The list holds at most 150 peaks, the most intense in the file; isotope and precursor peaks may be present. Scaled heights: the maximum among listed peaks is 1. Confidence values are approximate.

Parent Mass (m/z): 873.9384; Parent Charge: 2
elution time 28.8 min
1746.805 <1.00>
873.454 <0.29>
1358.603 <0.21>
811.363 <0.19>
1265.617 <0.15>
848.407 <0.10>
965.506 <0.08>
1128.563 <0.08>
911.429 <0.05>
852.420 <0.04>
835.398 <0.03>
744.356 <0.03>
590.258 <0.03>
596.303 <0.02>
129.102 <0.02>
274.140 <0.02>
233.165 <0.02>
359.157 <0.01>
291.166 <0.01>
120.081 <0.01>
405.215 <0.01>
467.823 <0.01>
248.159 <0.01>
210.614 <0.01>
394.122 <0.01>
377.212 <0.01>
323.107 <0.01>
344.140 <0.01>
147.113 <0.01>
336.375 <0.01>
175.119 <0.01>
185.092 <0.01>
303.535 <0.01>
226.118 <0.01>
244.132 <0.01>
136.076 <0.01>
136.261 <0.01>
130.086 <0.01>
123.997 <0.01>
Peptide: FIKDDYLQQNSFTK (near certain)
Formula: C80H119N19O25
Monoisotopic mass: 1745.8625 Da
Error: -0.1 ppm
Explained intensity: 29%
Protein match: H(+)-transporting two-sector ATPase (CHLRE_10g461050v5, A8I164)
Residues: 508-521
Observed mass: 1745.862 Da
Stretches of unproven order: F1-K3, S11-F12
Fragment ions: y11 = 1358.603, b10 = 1265.617, y8 = 965.506, y9 = 1128.563, y7 = 852.420, y7-NH3 = 835.398, y5 = 596.303, y1-H2O = 129.102, a2 = 233.165, int KDD = 359.157, Imm-F = 120.081, int YLQ = 405.215, y2 = 248.159, int DDY = 394.122, y3-H2O = 377.212, y1 = 147.113, Imm-Y = 136.076, y1-NH3 = 130.086

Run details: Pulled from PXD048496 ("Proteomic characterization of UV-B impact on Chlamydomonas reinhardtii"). The biological material was derived from Chlamydomonas reinhardtii. Cells disrupted with glass beads; membrane-enriched pellet solubilized in SDS/Laemmli, stacked in NuPAGE gel, in-gel trypsin digestion; nanoLC-MS/MS on a C18 column with 120-min gradient, Q Exactive HF, label-free. The sample: material: cells, membrane-enriched pellet; treatment: control (UV-B blocked); time: 16 h; medium: High Salt Medium. The digestion used trypsin. MS used: Q Exactive HF.